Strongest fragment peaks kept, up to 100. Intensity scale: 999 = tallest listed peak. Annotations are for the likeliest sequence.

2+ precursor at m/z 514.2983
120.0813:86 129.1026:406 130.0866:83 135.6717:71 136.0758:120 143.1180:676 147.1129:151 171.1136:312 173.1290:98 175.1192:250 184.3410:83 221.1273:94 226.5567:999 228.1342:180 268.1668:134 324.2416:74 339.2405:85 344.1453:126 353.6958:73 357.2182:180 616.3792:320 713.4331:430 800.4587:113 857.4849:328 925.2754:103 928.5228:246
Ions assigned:
m/z 175.12: y1
m/z 616.38: y5
m/z 713.43: y6
m/z 357.22: y6^2+
m/z 800.46: y7
m/z 857.48: y8
m/z 928.52: y9
m/z 171.11: b2
m/z 228.13: b3
m/z 143.12: a2
First choice: VAGSPTINLR 99%
Molecular formula: C44H78N14O14 | Precursor mass error: -0.1 ppm | Order not shown by the fragments: T6-L9

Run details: Taxon: Fomitopsis pinicola. Peptides were generated by digestion with trypsin. Instrument of acquisition: Orbitrap Exploris 480.